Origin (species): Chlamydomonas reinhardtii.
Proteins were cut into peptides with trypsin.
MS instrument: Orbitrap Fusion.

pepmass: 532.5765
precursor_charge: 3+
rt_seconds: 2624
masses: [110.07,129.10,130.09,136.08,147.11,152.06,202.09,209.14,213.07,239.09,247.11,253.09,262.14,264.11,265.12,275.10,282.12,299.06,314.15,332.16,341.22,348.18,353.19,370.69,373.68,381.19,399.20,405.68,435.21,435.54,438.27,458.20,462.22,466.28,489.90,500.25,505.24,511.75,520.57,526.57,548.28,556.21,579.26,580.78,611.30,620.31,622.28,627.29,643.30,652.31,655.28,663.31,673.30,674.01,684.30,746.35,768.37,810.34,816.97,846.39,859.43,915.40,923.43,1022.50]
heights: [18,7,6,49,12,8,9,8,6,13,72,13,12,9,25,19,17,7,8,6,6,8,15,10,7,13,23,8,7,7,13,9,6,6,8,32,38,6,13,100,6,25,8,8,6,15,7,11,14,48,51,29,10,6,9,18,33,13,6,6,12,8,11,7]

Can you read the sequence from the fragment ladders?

Charge 3+ and m/z 532.5765 put the neutral mass of the precursor at 1594.708 Da.

y series (read from the C-terminus; start 19.018, water plus a proton):
y1 147.11: +128.09 = K
y2 262.14: +115.03 = D
y3 399.20: +137.06 = H
y4 500.25: +101.05 = T
y5 663.31: +163.06 = Y
y6 810.34: +147.03 = M(+15.99)
y7 923.43: +113.09 = L/I
y8 1022.50: +99.07 = V
Beyond the last y ion, up to the whole peptide (MH+): 573.21 = a stretch that the mass alone does not identify

That gives [573.21]VLM(ox)YTHDK; these steps do not settle the rest. Read L as L or I.

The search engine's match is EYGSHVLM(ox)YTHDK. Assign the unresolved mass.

573.21 = EYGSH (calculated 573.218)
Calculated mass 1594.709 Da; observed 1594.708 Da.

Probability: 0.99
Annotated peaks:
ion	m/z
y_1	147.11
y_2	262.14
y_3	399.20
y_4	500.25
y_5	663.31
y_5 2+	332.16
y_6	810.34
y_6 2+	405.68
y_7	923.43
y_7 2+	462.22
y_8	1022.50
y_8 2+	511.75
y_11 2+	652.31
y_11 3+	435.21
b_6	673.30
y_1-H2O	129.10
y_1-NH3	130.09
y_3-H2O	381.19
y_6-CH4SO	746.35
y_6-CH4SO 2+	373.68
y_7-CH4SO	859.43
y_11-CH4SO 2+	620.31
y_11-H2O 2+	643.30
b_2-H2O	275.10
b_5-H2O	556.21
b_6-H2O	655.28
b_7-H2O	768.37
b_8-H2O	915.40
b_8-H2O 2+	458.20
a_2	265.12
parent-H2O 3+	526.57
int HD	253.09
int GSH-H2O	264.11
int GSH	282.12
H immonium	110.07
Y immonium	136.08
y_11 3+ isotope	435.54